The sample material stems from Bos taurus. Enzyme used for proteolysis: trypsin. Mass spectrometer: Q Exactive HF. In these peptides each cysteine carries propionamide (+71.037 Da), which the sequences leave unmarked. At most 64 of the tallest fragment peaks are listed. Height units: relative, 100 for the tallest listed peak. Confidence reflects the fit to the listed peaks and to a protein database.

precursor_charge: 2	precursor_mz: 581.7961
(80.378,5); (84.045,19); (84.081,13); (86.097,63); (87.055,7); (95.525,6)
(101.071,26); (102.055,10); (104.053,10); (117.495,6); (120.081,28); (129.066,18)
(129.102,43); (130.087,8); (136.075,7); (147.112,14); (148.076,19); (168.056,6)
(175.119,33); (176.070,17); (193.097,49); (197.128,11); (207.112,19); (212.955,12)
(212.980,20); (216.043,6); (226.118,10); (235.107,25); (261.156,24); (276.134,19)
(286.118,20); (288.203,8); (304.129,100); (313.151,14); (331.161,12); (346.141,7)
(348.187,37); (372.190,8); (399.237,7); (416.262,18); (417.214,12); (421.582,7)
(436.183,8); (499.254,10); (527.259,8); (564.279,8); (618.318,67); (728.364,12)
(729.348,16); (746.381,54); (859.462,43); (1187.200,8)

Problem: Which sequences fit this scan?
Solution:
- (fo)-FQLQSDQLR, probable, 90%

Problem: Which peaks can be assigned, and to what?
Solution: imm(Q-NH3) 84.045; imm(L/I) 86.097; imm(Q) 101.071; imm(F) 120.081; a1 148.076; y1 175.119; b1 176.070; a2 276.134; b2-H2O 286.118; y2 288.203; b2 304.129; y3-NH3 399.237; y3 416.262; b3 417.214; b4-H2O 527.259; y5 618.318; y6-H2O 728.364; y6-NH3 729.348; y6 746.381; y7 859.462

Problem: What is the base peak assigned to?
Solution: m/z 304.129: b2, the first 2 residues (FQ), charge 1+.